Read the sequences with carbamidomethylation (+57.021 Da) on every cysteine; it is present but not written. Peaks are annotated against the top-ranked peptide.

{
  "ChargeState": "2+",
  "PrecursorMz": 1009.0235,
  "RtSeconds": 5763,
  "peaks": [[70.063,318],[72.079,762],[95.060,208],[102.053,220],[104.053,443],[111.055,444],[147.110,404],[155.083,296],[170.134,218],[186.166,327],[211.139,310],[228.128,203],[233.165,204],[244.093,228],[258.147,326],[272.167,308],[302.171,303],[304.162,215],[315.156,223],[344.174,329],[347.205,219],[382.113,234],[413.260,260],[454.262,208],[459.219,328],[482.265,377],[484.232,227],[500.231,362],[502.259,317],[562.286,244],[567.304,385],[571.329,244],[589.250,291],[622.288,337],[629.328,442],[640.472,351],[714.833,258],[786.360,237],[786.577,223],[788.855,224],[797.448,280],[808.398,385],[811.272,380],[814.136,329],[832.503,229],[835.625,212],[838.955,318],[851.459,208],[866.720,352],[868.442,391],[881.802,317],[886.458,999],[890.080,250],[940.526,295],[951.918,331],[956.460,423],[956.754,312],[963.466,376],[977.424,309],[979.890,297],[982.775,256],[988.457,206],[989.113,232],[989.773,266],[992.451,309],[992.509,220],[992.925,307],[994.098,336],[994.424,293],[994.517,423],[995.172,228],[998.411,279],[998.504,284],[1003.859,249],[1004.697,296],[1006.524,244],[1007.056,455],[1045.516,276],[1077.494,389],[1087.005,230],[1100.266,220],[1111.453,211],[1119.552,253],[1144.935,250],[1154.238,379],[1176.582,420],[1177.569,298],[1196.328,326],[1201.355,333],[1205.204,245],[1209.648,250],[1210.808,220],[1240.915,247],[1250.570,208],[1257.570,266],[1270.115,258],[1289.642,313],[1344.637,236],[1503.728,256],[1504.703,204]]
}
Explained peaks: {"147.110": "y_1 +K", "622.288": "y_5", "963.466": "y_9", "1077.494": "y_10 +N", "1176.582": "y_11 +V", "1289.642": "y_12 +L", "1503.728": "y_14 +DV", "304.162": "b_3 +VFG", "629.328": "b_6 +PID", "70.063": "imm. P", "72.079": "imm. V"}
Possible peptides:
1. VFGPIDVLVNNAGVTVDCK - 90%
Calculated monoisotopic mass: 2016.0350 Da; Precursor error: -1.3 ppm; Matched intensity: 14%; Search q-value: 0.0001; Precursor neutral mass: 2016.032 Da

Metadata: Sample source (organism): Haloferax mediterranei ATCC 33500. Experimental condition: strain: R-4 (ATCC 33500); material: membrane fraction (detergent micelles); genotype: wild type; treatment: anaerobic with 50 mM nitrate (denitrifying); time: 6 days anaerobic incubation; medium: 20% salt water with 0.5% yeast extract; extract: Triton X-100 solubilised membrane proteins; method: reversed-phase peptide LC, positive ESI QTOF, Auto MS/MS. For digestion, trypsin was used. The experiment used CID for fragmentation.